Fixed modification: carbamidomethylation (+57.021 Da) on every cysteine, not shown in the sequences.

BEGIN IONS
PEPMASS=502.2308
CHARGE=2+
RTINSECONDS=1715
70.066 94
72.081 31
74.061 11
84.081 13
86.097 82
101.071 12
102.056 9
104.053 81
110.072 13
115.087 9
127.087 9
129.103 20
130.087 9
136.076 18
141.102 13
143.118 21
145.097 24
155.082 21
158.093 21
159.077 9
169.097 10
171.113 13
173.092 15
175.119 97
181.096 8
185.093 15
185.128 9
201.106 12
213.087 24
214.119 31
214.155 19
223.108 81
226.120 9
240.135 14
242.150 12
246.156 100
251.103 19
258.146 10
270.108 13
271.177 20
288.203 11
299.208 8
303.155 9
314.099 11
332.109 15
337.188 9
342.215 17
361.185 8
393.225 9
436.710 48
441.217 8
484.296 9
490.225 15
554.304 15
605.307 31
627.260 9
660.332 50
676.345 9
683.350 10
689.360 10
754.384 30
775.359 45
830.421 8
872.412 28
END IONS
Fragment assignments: y1 +R 175.12 | y2 +A 246.16 | y3 +D 361.19 | y4 +E 490.23 | y6 +GL 660.33 | y7 +D 775.36 | y8 +P 872.41 | y8²⁺ 436.71 | y1-NH3 158.09 | a2 201.11 | GL-CO internal 143.12 | GL internal 171.11 | PD-CO internal 185.09 | PD internal 213.09 | PDG internal 270.11 | PDGLED internal 627.26 | imm(P) 70.07 | imm(L/I) 86.10 | imm(E) 102.06 | imm(M) 104.05
ID: MPDGLEDAR
ID confidence: 99%
Modifications: none
Monoisotopic mass: 1002.4440 Da
Precursor mass error: +3.0 ppm
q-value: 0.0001
Residues the ladder does not order: G4-L5

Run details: Species of origin: Streptomyces peucetius subsp. caesius. Proteins were proteolysed with trypsin. MS/MS on Q Exactive HF, fragmentation by HCD.